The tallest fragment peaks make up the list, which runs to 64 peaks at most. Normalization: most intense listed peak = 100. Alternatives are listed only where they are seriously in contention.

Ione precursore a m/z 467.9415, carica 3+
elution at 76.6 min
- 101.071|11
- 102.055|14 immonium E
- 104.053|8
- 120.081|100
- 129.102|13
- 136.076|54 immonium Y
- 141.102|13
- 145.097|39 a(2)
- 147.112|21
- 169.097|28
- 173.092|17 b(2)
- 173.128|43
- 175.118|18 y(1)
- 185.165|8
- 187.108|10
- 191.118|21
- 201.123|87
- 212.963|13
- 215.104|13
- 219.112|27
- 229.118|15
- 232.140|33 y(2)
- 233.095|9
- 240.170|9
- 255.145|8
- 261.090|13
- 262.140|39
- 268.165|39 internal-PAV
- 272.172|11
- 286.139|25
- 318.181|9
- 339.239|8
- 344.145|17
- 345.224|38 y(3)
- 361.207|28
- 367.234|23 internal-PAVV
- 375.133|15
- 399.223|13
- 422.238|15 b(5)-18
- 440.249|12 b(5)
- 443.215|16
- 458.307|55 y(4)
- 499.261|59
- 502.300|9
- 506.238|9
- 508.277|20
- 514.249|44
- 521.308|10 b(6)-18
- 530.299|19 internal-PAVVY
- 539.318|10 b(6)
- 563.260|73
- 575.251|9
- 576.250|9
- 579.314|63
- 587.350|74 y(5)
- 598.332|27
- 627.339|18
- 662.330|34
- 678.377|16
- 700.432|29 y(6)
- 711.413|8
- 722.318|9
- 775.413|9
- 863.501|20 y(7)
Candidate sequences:
1) TAPAVVYIEILGR, 99%
Molecular formula: C65H108N16O18 | Theoretical neutral mass: 1400.8028 Da | Precursor error: -0.1 ppm | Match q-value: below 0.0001 | Organism: Bos taurus | Measured neutral mass: 1400.803 Da | Order taken from the database: T1-A2, P3-V5
Likely interfering peptide: TVMENFVAFVDK (3+), giving y(1) at 147.112, b(2) at 201.123, y(2) at 262.140, y(3) at 361.207, y(4) at 508.277, b(5) at 575.251, y(5) at 579.314, y(6) at 678.377, b(6) at 722.318

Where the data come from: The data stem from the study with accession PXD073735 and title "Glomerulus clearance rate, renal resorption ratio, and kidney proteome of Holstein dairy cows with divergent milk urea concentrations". The sample comes from Bos taurus. Protease for the digest: trypsin. The mass spectrometer used for acquisition was Q Exactive HF.